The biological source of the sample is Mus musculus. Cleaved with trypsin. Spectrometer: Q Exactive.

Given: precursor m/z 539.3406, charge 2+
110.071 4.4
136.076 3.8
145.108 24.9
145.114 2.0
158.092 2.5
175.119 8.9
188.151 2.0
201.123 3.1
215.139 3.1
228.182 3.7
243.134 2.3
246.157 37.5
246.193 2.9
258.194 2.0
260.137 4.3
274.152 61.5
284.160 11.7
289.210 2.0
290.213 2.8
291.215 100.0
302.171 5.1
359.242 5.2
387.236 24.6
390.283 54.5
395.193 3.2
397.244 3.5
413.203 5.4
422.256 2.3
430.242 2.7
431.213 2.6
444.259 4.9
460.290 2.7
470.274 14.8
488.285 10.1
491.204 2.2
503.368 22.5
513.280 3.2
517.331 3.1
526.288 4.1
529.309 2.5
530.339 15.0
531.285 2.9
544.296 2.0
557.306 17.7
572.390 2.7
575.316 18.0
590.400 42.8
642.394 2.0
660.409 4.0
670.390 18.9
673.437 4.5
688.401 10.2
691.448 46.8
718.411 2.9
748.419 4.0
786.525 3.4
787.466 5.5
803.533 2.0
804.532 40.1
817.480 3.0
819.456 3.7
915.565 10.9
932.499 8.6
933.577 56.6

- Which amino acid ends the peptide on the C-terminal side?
  K, lysine.

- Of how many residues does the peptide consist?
  7 amino acid residues.

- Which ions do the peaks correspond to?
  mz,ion
145.108,intact tag
201.123,SL internal
215.139,LT internal
246.157,a1
274.152,b1
284.160,LTS-H2O internal
291.215,y1
302.171,LTS internal
359.242,a2
387.236,b2
390.283,y2
460.290,a3
470.274,b3-H2O
488.285,b3
503.368,y3
530.339,prec-H2O(2+)
557.306,b4-H2O
572.390,y4-H2O
575.316,b4
590.400,y4
660.409,a5
670.390,b5-H2O
673.437,y5-H2O
688.401,b5
691.448,y5
786.525,y6-H2O
787.466,b6
804.532,y6

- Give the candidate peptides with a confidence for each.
  [iTRAQ4plex]-ELTSLVK[iTRAQ4plex]
Estimated probability: 99%
Alternatives: -

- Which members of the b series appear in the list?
  b1, b2, b3, b4, b5 and b6.

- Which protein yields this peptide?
  Histone deacetylase complex subunit SAP18 (Sap18, O55128), residues 68 to 74; it is shared, with other genes numbering 1.

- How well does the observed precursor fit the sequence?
  The expected m/z is 539.3415, making the error -1.7 ppm.